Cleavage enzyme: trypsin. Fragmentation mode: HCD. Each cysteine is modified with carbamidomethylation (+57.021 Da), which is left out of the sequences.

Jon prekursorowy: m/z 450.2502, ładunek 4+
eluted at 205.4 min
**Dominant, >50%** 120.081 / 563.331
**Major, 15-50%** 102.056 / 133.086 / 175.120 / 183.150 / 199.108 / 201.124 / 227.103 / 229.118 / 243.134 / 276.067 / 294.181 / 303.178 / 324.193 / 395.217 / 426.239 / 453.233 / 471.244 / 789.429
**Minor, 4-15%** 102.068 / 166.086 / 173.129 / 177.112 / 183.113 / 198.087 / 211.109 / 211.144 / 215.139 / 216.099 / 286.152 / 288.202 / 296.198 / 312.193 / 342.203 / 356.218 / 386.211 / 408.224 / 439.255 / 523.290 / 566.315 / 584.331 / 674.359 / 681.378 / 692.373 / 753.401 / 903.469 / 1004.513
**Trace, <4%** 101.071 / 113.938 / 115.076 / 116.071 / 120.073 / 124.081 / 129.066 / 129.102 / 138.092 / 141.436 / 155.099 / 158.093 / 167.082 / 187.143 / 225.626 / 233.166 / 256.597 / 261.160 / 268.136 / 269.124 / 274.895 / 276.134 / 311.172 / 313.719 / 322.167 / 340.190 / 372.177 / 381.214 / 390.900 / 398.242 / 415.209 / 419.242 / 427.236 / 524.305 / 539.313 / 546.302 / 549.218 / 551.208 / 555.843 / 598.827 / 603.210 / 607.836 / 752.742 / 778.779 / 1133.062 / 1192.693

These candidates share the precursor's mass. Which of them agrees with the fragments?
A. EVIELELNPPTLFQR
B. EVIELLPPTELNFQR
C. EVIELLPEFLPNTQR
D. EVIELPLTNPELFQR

EVIELPLTNPELFQR, listed as D. Ion types: b and y; matched: 10 for A, 9 for B, 8 for C and 15 for D.

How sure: 0.99
Peak labels: 101.071 imm Q; 102.056 a1; 120.081 imm F; 158.093 y1-NH3; 175.120 y1; 183.150 internal LP-CO; 187.143 internal LT-CO; 198.087 internal TN-H2O; 199.108 internal PE-CO; 201.124 a2; 211.109 b2-H2O; 211.144 internal LP; 215.139 internal LT; 216.099 internal TN; 225.626 y3++; 227.103 internal PE; 229.118 b2; 233.166 internal LF-CO; 243.134 internal IE; 261.160 internal LF; 276.134 internal FQ; 286.152 y2-NH3; 294.181 internal PLT-H2O; 303.178 y2; 312.193 internal PLT; 324.193 b3-H2O; 340.190 internal ELP; 342.203 b3; 356.218 internal IEL; 386.211 y6-H2O++; 395.217 y6++; 426.239 internal PLTN; 453.233 b4-H2O; 471.244 b4; 523.290 internal PLTNP; 546.302 y4-NH3; 563.331 y4; 566.315 b5-H2O; 584.331 b5; 598.827 y10-H2O++; 607.836 y10++; 674.359 y5-H2O; 681.378 b6; 692.373 y5; 789.429 y6; 903.469 y7; 1004.513 y8